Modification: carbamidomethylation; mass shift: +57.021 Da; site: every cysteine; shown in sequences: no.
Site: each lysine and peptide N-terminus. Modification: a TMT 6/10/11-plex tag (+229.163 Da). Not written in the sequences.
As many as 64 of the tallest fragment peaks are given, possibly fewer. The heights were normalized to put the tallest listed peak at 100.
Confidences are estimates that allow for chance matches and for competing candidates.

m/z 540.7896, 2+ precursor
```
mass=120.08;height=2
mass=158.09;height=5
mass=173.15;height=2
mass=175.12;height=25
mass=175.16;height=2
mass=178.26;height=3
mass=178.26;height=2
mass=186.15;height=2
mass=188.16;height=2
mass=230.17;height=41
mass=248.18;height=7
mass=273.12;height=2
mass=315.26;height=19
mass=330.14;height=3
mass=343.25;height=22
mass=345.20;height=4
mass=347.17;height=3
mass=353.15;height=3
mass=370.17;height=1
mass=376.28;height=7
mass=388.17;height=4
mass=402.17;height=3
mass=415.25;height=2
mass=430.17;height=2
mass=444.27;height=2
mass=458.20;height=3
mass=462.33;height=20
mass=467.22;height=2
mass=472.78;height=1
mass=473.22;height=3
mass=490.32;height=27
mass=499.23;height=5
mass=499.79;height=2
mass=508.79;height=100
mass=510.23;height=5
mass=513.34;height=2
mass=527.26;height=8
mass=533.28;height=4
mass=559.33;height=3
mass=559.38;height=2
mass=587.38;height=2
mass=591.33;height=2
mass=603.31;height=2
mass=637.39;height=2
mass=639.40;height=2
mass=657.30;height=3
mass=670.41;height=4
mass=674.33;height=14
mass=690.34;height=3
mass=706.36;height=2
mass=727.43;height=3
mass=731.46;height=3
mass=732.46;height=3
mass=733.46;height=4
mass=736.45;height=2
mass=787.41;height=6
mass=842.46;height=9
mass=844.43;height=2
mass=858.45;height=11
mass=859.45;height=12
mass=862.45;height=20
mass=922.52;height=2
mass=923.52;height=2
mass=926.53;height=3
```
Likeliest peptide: IFPM[Oxidation]GDR
Posterior probability: 0.99
Mods: oxidation on M4; Elemental formula: C45[13C]4H78N11[15N]O13S; Precursor mass error: +0.9 ppm; Bond coverage: 5 of 6; Observed mass: 1079.565 Da
Labelled peaks:
```
mass=120.08;height=2 = immonium F
mass=158.09;height=5 = y1-NH3
mass=173.15;height=2 = ?
mass=175.12;height=25 = y1
mass=175.16;height=2 = ?
mass=178.26;height=3 = ?
mass=178.26;height=2 = ?
mass=186.15;height=2 = ?
mass=188.16;height=2 = ?
mass=230.17;height=41 = cleaved tag
mass=248.18;height=7 = ?
mass=273.12;height=2 = y2-NH3
mass=315.26;height=19 = a1
mass=330.14;height=3 = y3-NH3
mass=343.25;height=22 = b1
mass=345.20;height=4 = ?
mass=347.17;height=3 = y3
mass=353.15;height=3 = ?
mass=370.17;height=1 = ?
mass=376.28;height=7 = ?
mass=388.17;height=4 = ?
mass=402.17;height=3 = ?
mass=415.25;height=2 = ?
mass=430.17;height=2 = ?
mass=444.27;height=2 = ?
mass=458.20;height=3 = ?
mass=462.33;height=20 = a2
mass=467.22;height=2 = ?
mass=472.78;height=1 = ?
mass=473.22;height=3 = ?
mass=490.32;height=27 = b2
mass=499.23;height=5 = ?
mass=499.79;height=2 = ?
mass=508.79;height=100 = p-CH4SO++
mass=510.23;height=5 = ?
mass=513.34;height=2 = ?
mass=527.26;height=8 = y5-CH4SO
mass=533.28;height=4 = ?
mass=559.33;height=3 = ?
mass=559.38;height=2 = a3
mass=587.38;height=2 = b3
mass=591.33;height=2 = ?
mass=603.31;height=2 = ?
mass=637.39;height=2 = ?
mass=639.40;height=2 = ?
mass=657.30;height=3 = ?
mass=670.41;height=4 = b4-CH4SO
mass=674.33;height=14 = y6-CH4SO
mass=690.34;height=3 = ?
mass=706.36;height=2 = ?
mass=727.43;height=3 = b5-CH4SO
mass=731.46;height=3 = ?
mass=732.46;height=3 = ?
mass=733.46;height=4 = ?
mass=736.45;height=2 = ?
mass=787.41;height=6 = ?
mass=842.46;height=9 = b6-CH4SO
mass=844.43;height=2 = ?
mass=858.45;height=11 = ?
mass=859.45;height=12 = ?
mass=862.45;height=20 = ?
mass=922.52;height=2 = ?
mass=923.52;height=2 = ?
mass=926.53;height=3 = ?
```

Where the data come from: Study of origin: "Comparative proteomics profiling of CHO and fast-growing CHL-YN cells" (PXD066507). In terms of species, the sample is from Cricetulus griseus. RIPA lysis, DTT/iodoacetamide, SP3 cleanup, on-bead trypsin digestion, TMT10plex labelling, pooling, basic reversed-phase fractionation into 24 fractions; nanoLC C18 90 min gradient, Orbitrap Fusion Lumos, data-dependent top-15 HCD MS2. Sample conditions: tmt channels: CHO-K1-IgG cells, CHL-YN-IgG cells, lung tissue (triplicates); fraction: 12. enzyme=trypsin. The instrument in this experiment was Orbitrap Fusion Lumos; ions were fragmented by HCD.